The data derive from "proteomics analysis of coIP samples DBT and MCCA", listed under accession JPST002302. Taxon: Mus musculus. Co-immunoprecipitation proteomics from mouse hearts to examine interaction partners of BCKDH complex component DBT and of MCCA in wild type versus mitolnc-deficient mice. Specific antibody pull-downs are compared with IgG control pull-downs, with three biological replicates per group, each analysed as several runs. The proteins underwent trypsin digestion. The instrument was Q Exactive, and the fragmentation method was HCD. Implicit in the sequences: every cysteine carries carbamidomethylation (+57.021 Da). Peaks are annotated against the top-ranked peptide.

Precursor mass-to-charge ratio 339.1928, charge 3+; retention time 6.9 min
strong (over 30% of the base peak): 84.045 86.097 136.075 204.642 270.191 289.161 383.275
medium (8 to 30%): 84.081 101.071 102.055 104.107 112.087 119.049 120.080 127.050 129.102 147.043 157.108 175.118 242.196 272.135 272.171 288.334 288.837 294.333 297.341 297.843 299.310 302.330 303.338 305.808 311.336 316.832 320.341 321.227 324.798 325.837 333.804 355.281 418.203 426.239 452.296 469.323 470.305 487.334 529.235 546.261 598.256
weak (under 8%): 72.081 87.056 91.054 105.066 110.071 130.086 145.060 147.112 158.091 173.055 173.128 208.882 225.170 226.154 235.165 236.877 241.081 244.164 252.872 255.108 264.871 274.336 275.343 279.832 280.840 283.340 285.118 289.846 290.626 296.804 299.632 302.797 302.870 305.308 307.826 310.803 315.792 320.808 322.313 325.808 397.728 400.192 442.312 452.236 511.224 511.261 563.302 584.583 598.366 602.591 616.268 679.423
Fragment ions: 175.118: y1 +R | 289.161: y2 +N | 418.203: y3 +E | 546.261: y4 +Q | 270.191: b2 +RL | 383.275: b3 +L | 470.305: b4 +S | 598.366: b5 +Q | 157.108: y1-H2O | 158.091: y1-NH3 | 272.135: y2-NH3 | 400.192: y3-H2O | 529.235: y4-NH3 | 616.268: y5-NH3 | 452.296: b4-H2O | 242.196: a2 | 355.281: a3 | 442.312: a4 | 84.045: immonium E-H2O | 86.097: immonium L/I | 87.056: immonium N | 101.071: immonium Q | 102.055: immonium E | 112.087: immonium R-NH3
Best match: RLLSQENR
Assignment confidence: very high, 99%
Mods: none
Theoretical neutral mass: 1014.5570 Da
Mass error: -0.5 ppm
Bond coverage: 6 of 7
Protein match: Glycogen debranching enzyme (Agl, F8VPN4)
Residues: 315-322
Species: Mus musculus
Observed mass: 1014.557 Da